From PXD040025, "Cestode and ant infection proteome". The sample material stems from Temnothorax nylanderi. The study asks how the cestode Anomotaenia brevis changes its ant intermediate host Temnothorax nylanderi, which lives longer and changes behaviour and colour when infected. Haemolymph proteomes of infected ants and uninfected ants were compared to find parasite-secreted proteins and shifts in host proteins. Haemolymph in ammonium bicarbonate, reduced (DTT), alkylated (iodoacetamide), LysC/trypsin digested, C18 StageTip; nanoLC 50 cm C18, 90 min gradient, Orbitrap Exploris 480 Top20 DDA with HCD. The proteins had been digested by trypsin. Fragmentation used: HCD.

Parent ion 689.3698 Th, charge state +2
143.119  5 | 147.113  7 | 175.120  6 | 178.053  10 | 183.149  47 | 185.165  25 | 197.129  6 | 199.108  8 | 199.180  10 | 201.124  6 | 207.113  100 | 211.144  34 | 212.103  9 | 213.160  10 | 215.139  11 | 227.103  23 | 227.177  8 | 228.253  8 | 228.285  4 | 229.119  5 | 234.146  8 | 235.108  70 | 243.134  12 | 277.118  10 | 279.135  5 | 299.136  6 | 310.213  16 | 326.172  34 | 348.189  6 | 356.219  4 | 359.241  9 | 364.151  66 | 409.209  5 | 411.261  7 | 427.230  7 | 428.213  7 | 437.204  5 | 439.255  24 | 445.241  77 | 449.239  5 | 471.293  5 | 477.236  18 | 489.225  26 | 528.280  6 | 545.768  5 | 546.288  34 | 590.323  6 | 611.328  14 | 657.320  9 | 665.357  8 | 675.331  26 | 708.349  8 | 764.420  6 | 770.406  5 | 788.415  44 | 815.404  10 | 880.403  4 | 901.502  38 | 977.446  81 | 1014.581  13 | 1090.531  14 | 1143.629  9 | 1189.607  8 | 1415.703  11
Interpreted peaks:
147.113 y1
199.108 int(TP)
199.180 int(IL-CO)
207.113 a2
212.103 int(PN)
215.139 int(EI-CO)
227.177 int(IL)
234.146 y2
235.108 b2
243.134 int(EI)
277.118 int(FE)
299.136 int(PNS)
348.189 y3
356.219 int(EIL)
364.151 b3
427.230 y4-H2O
428.213 y4-NH3
445.241 y4
449.239 a4
477.236 b4
528.280 y5-H2O
546.288 y5
590.323 b5
657.320 y6-H2O
675.331 y6
770.406 y7-H2O
788.415 y7
901.502 y8
1014.581 y9
1143.629 y10
Assignment: SFEILLETPNSK
Confidence in the match: near certain
Monoisotopic mass: 1376.7187 Da
Precursor mass error: +4.6 ppm
Share of listed intensity explained: 56%
Backbone bonds with an ion: 10 of 11
Measured neutral mass: 1376.725 Da
Order not fixed by the main ion series: S1-F2